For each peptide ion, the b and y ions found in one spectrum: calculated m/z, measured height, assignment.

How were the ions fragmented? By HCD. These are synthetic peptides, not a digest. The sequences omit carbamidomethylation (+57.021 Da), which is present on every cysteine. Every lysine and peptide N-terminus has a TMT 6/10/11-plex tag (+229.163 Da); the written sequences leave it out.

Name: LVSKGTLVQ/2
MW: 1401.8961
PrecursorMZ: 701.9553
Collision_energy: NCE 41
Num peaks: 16
147.076 18 y1
246.145 6 y2
343.254 60 b1
442.323 37 b2
443.810 10 b4++
472.321 15 b5++
522.845 100 b6++
529.355 15 b3
579.387 55 b7++
628.921 18 b8++
874.556 8 y6
943.634 5 b5
961.588 15 y7
1044.682 7 b6
1060.656 9 y8
1157.766 3 b7

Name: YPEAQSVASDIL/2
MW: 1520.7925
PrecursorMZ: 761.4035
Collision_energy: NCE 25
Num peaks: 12
245.186 33 y2
393.234 30 b1
447.245 7 y4
518.282 7 y5
619.329 15 b3
690.366 26 b4
818.425 70 b5
905.457 52 b6
1004.525 63 b7
1075.562 41 b8
1162.594 15 b9
1277.621 100 b10

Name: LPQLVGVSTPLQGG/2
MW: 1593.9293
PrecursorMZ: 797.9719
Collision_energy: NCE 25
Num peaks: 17
261.119 27 y3
343.254 13 b1
374.203 3 y4
471.256 100 y5
568.366 3 b3
572.304 9 y6
659.336 7 y7
681.450 10 b4
780.518 35 b5
815.426 6 y9
837.540 15 b6
914.494 1 y10
936.608 48 b7
1023.640 19 b8
1124.688 77 b9
1252.690 2 y13
1334.824 16 b11

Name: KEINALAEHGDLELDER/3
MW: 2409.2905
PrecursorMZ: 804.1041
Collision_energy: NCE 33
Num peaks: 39
175.119 30 y1
294.218 3 b1++
304.162 100 y2
358.739 25 b2++
415.281 12 b3++
419.188 4 y3
472.302 65 b4++
507.821 61 b5++
532.273 10 y4
542.257 9 y9++
564.363 37 b6++
587.428 8 b1
599.882 26 b7++
642.297 1 y11++
661.315 5 y5
664.403 21 b8++
716.471 12 b2
732.932 5 b9++
761.443 2 b10++
774.399 31 y6
818.957 12 b11++
829.555 6 b3
875.499 1 b12++
889.426 8 y7
940.020 3 b13++
943.598 17 b4
946.448 34 y8
1014.635 15 b5
1054.075 5 b15++
1083.506 18 y9
1118.597 2 b16++
1127.719 11 b6
1198.756 9 b7
1212.549 8 y10
1283.586 13 y11
1327.799 11 b8
1396.670 3 y12
1467.707 2 y13
1581.750 2 y14

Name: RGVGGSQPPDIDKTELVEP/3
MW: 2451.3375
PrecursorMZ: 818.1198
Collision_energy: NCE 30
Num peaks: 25
116.071 69 y1
245.113 12 y2
344.182 4 y3
372.222 4 b6++
436.251 77 b7++
484.777 35 b8++
590.817 100 b10++
647.359 8 b11++
704.873 31 b12++
743.436 8 b6
791.432 42 y12++
871.495 73 b7
883.502 12 b13++
934.026 8 b14++
998.547 42 b15++
1044.614 12 y7
1055.089 50 b16++
1104.623 65 b17++
1159.641 8 y8
1169.144 77 b18++
1180.627 8 b10
1272.725 12 y9
1408.738 8 b12
1484.805 4 y11
1581.857 4 y12

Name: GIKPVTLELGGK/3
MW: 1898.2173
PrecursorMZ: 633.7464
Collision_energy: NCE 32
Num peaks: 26
287.192 3 b1
376.276 6 y1
379.270 21 b3++
400.276 4 b2
427.797 2 b4++
433.297 12 y2
477.331 23 b5++
490.319 59 y3
527.855 37 b6++
584.397 36 b7++
603.403 36 y4
648.918 100 b8++
705.460 40 b9++
732.445 24 y5
733.971 16 b10++
750.482 6 y10++
757.534 5 b3
762.482 3 b11++
807.024 4 y11++
845.529 13 y6
946.577 13 y7
953.655 2 b5
1054.703 2 b6
1142.698 12 y9
1167.786 2 b7
1296.829 3 b8

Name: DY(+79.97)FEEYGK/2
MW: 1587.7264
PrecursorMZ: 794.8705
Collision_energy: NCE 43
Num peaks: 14
345.197 100 b1
376.276 32 y1
433.297 59 y2
588.227 32 b2
596.361 39 y3
725.403 19 y4
735.295 18 b3
854.446 9 y5
864.338 28 b4
993.380 23 b5
1001.514 6 y6
1156.444 6 b6
1213.465 4 b7
1244.544 4 y7

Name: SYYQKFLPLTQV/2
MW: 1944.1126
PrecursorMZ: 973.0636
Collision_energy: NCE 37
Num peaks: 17
246.145 4 y2
317.202 11 b1
347.193 7 y3
480.266 9 b2
557.329 11 y5
638.361 85 b6++
643.329 10 b3
670.413 2 y6
694.903 100 b7++
743.429 14 b8++
771.387 9 b4
799.971 23 b9++
850.495 5 b10++
914.524 4 b11++
1128.645 9 b5
1275.714 14 b6
1388.798 10 b7

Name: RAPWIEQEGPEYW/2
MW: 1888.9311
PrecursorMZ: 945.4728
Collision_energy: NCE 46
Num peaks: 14
205.097 59 y1
368.160 18 y2
386.271 100 b1
457.308 37 b2
491.787 53 b6++
554.361 7 b3
555.817 29 b7++
620.338 15 b8++
648.849 12 b9++
740.440 31 b4
853.525 13 b5
982.567 27 b6
1110.626 7 b7
1239.668 10 b8

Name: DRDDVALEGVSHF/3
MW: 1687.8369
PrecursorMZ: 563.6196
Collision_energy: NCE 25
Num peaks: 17
166.086 9 y1
303.145 26 y2
308.666 7 b3++
366.180 53 b4++
390.177 15 y3
415.714 5 b5++
451.232 6 b6++
507.775 12 b7++
546.267 9 y5
572.296 16 b8++
600.807 18 b9++
650.341 38 b10++
675.310 4 y6
693.857 100 b11++
762.386 9 b12++
859.431 3 y8
958.499 10 y9

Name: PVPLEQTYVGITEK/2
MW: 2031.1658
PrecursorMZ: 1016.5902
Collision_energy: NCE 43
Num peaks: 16
327.223 14 b1
376.276 40 y1
426.291 100 b2
505.318 15 y2
523.344 3 b3
606.366 21 y3
636.428 11 b4
719.450 5 y4
765.471 12 b5
776.472 20 y5
875.540 7 y6
893.529 7 b6
994.577 6 b7
1038.603 3 y7
1139.651 3 y8
1157.640 3 b8

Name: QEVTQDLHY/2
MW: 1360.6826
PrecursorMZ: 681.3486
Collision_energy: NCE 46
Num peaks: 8
319.140 21 y2
358.229 43 b1
432.224 1 y3
487.271 100 b2
586.340 39 b3
687.387 15 b4
815.446 6 b5
930.473 29 b6

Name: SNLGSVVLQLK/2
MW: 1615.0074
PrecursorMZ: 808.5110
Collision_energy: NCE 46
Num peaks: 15
317.202 42 b1
376.276 45 y1
431.245 70 b2
489.360 26 y2
544.329 27 b3
601.351 45 b4
617.418 12 y3
688.383 100 b5
730.502 13 y4
787.451 57 b6
829.571 5 y5
886.520 30 b7
999.604 8 b8
1072.693 2 y8
1127.662 3 b9

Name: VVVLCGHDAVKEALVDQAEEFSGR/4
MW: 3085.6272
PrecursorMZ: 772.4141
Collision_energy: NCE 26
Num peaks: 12
497.789 50 b7++
555.302 100 b8++
589.339 50 b12+++
590.821 50 b9++
613.018 50 b13+++
650.713 100 b14+++
683.736 100 b15+++
722.078 100 b16+++
724.326 100 y6
795.363 50 y7
1038.449 50 y9
1047.039 50 y17++